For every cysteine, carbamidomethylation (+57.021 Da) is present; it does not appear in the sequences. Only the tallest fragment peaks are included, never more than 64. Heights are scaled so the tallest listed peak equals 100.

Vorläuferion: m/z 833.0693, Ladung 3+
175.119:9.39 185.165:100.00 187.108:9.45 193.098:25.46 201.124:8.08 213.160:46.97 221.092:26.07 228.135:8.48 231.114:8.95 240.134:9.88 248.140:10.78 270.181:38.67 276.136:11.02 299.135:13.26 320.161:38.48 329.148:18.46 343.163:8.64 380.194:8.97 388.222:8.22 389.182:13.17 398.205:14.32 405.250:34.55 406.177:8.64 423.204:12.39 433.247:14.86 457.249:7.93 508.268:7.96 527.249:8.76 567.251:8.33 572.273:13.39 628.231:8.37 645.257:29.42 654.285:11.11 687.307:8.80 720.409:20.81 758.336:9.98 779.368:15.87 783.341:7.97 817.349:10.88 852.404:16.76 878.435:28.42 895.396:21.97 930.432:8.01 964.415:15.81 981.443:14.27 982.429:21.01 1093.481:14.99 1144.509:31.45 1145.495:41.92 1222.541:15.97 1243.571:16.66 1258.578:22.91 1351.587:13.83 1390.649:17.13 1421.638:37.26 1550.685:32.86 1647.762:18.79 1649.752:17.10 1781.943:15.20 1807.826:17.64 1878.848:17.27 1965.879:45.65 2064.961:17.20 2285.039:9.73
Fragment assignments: 185.17: a2 | 213.16: b2 | 1965.88: y17 | 1145.50: y9 | 270.18: b3 | 320.16: int. VGY | 1421.64: y11 | 405.25: a4 | 1550.69: y12 | 221.09: int. GY | 193.10: int. GY-CO | 1258.58: y10 | 895.40: y7 | 982.43: y8 | 329.15: y2 | 1807.83: y15 | 1878.85: y16 | 2064.96: y18 | 1649.75: y13 | 964.42: y8-H2O | 433.25: b4 | 572.27: y4 | 758.34: y6 | 2285.04: y20 | 187.11: int. VS | 687.31: y5 | 527.25: int. YLYS | 201.12: int. TV | 457.25: y3
Proposed sequence: LVGYVSAGTVEYLYSHADDKFY [almost certain, 99%]
PTMs: none; Molecular formula: C117H165N25O36; Theoretical neutral mass: 2496.1849 Da; Intensity explained: 60%; Protein: Biotin carboxylase (SMACR_09567, A0A8S8ZG96); Protein's organism: Sordaria macrospora; Peptide ends: one end was not made by the enzyme; Stretches of unproven order: L1-V2, G8-T9, F21-Y22

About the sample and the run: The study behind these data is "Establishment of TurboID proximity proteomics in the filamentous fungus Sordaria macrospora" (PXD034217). Material from Sordaria macrospora was analysed. The sample: material: mycelium; medium: Sordaria Westergaard's medium with 50 nM biotin and 40 mg/L arginine; time: 4 days growth; treatment: biotin boost 10 µM, 30 min; extract: biotin affinity purification (Strep-Tactin). The digesting enzyme was trypsin. Instrument of acquisition: Q Exactive HF. The peak lists were processed by MaxQuant, which moves fragments of known charge to their 1+ m/z.